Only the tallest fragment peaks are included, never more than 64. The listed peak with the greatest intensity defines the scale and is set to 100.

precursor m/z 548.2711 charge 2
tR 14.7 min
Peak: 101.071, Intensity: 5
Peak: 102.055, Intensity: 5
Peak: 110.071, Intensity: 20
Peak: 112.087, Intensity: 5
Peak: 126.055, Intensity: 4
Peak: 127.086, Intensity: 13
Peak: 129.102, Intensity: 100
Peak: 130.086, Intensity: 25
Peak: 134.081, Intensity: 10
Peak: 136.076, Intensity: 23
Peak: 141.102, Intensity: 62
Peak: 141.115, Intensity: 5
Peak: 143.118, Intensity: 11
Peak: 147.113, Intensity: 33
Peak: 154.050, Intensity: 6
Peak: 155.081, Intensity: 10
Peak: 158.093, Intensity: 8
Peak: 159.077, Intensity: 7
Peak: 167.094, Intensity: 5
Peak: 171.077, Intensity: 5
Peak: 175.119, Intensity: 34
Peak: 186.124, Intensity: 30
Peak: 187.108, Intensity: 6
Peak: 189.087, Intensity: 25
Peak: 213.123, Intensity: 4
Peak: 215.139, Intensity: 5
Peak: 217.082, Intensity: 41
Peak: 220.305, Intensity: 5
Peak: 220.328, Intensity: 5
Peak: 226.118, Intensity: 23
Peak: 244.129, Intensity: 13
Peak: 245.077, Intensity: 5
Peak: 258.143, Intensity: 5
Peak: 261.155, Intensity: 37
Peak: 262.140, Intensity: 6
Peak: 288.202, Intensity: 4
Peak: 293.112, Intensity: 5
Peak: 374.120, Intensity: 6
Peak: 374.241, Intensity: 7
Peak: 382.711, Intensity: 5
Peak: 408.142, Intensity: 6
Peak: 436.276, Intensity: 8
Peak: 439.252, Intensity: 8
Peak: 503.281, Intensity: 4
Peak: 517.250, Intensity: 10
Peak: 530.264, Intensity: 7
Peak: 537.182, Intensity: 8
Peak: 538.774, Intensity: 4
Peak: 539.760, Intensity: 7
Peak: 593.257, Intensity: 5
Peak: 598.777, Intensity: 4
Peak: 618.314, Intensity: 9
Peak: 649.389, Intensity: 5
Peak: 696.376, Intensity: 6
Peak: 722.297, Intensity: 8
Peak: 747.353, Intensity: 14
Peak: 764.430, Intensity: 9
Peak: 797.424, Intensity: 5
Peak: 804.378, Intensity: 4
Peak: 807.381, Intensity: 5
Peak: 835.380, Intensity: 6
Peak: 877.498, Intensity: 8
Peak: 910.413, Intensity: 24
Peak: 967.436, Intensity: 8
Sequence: [Carbamidomethyl]-KYEDEINK (75%); else K[Carbamidomethyl]YEDEINK (15%)
Neutral mass: 1094.528 Da
Interpreted peaks for the leading candidate:
y1-H2O	129.10
y2	261.16
y1	147.11
b1	186.12
y1-NH3	130.09
y7	910.41
imm. Y	136.08
y6	747.35
y2-NH3	244.13
y5	618.31
b5	722.30
int(YEDE)	537.18
p-NH3²⁺	539.76
y3	374.24
b6	835.38
int(YED)	408.14
int(EDE)	374.12
imm. E	102.06
b4	593.26
y4	503.28

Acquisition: Sample source (organism): Arabidopsis thaliana. Conditions of this sample: material: 7-day-old seedling lysate. The protease here was trypsin. Instrument = Q Exactive HF-X.